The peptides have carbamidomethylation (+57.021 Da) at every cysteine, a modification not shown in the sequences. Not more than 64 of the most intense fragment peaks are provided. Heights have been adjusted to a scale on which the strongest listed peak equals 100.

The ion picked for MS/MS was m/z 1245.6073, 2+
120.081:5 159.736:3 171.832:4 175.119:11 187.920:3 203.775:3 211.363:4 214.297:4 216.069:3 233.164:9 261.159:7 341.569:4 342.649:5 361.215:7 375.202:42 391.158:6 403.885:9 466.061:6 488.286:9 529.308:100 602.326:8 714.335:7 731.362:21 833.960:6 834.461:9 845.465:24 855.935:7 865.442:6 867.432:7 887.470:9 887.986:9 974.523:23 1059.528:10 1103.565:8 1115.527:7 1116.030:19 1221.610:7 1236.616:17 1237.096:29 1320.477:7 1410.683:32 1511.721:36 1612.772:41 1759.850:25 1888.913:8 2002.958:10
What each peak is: y1 (175.12), y3 (361.22), y5 (529.31), y9 (974.52), y10 (1103.57), y13 (1410.68), y14 (1511.72), y15 (1612.77), y16 (1759.85), y17 (1888.91), y18 (2002.96), y20++ (1115.53), b2 (261.16), b3 (375.20), b4 (488.29), b5 (602.33), b6 (731.36), b6-NH3 (714.34), a2 (233.16), precursor-H2O++ (1236.62), precursor-NH3++ (1237.10), internal-NEF (391.16), F immonium (120.08)
Putative IDs:
* FINLNEFTTYGSEESTKPASVR | 99%
Mods: none
Calculated mass: 2489.2074 Da
Precursor error: -3.0 ppm
Backbone bonds with an ion: 13 of 21
Protein: Mediator of RNA polymerase II transcription subunit 24 (MED24, O75448)

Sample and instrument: The sample derives from Homo sapiens. Protease for the digest: trypsin. Fragmentation method: HCD.